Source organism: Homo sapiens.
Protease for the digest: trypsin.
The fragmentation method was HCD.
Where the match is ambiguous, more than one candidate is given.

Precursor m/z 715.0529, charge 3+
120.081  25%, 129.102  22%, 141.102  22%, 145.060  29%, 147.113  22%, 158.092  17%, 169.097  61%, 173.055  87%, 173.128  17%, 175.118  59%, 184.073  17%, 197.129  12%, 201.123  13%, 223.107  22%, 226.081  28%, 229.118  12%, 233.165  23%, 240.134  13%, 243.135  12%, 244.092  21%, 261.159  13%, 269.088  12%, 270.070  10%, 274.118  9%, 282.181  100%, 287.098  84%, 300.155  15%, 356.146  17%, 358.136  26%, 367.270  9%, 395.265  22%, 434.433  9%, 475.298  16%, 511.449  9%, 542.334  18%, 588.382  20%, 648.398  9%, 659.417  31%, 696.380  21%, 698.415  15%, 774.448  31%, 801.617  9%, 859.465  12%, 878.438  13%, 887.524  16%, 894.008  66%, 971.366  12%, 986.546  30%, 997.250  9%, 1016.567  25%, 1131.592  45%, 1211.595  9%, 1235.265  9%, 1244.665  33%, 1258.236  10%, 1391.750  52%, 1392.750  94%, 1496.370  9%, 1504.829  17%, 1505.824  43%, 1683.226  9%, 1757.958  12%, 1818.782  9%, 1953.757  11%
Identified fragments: y1 = 175.118, y4 = 475.298, y5 = 588.382, y6 = 659.417, y7 = 774.448, y8 = 887.524, y9 = 1016.567, y10 = 1131.592, y11 = 1244.665, y12 = 1391.750, y12^2 = 696.380, y13 = 1504.829, b1 = 173.055, b2 = 287.098, b3 = 358.136, y1-NH3 = 158.092, b2-H2O = 269.088, b2-NH3 = 270.070, a1 = 145.060, internal-AP-CO = 141.102, internal-AP = 169.097, internal-ID-CO = 201.123, internal-ID = 229.118, internal-IF-CO = 233.165, internal-APA = 240.134, internal-EI = 243.135, internal-IF = 261.159, internal-PAI = 282.181, internal-IDA = 300.155, internal-PAII = 395.265, internal-PAIIF = 542.334, immonium F = 120.081
Assignment: [Carbamyl]-ENAPAIIFIDEIDAIATKR, near certain
PTMs: carbamylation on the N-terminus; Mass error: +2.2 ppm; Matched intensity: 62%; Residues the ladder does not order: P4-I6, A16-K18